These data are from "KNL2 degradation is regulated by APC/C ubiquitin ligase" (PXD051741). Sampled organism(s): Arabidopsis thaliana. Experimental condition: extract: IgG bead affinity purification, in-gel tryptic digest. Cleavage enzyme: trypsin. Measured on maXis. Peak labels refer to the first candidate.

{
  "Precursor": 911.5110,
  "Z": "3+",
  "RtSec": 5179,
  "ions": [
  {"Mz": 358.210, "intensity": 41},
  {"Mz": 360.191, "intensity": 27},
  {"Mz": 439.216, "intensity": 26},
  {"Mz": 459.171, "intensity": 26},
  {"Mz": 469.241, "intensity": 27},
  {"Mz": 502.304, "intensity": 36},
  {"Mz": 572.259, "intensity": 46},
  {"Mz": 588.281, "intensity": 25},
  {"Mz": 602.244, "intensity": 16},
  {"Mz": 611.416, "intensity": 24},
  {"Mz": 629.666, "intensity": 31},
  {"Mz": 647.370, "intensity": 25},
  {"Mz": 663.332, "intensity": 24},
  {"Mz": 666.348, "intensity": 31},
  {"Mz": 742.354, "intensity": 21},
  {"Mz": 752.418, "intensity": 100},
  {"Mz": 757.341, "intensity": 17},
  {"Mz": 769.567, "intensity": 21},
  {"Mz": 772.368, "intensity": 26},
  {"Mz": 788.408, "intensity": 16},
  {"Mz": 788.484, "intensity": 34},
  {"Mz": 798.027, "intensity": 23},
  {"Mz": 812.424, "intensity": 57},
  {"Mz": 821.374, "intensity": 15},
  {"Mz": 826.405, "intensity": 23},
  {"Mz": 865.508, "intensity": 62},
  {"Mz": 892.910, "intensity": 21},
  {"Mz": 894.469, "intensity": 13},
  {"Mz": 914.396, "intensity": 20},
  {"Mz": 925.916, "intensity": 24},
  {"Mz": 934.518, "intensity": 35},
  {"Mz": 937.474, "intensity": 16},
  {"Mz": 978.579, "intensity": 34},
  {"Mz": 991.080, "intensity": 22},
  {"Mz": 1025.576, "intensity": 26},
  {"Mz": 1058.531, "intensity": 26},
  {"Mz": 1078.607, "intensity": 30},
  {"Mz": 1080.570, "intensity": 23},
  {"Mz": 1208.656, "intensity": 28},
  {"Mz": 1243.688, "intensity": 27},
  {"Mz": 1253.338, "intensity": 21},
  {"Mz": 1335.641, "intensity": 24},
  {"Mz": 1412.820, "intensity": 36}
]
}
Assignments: 439.216 -> y3 +EYK; 752.418 -> y6 +SLI; 865.508 -> y7 +L; 978.579 -> y8 +L; 1412.820 -> y12; 934.518 -> b16^2; 647.370 -> y5-18; 358.210 -> b3-18; 812.424 -> b14-18^2; 1025.576 -> b18-18^2
Hits:
* VYLVDKEFNVIGYTLLLSLIEYK: uncertain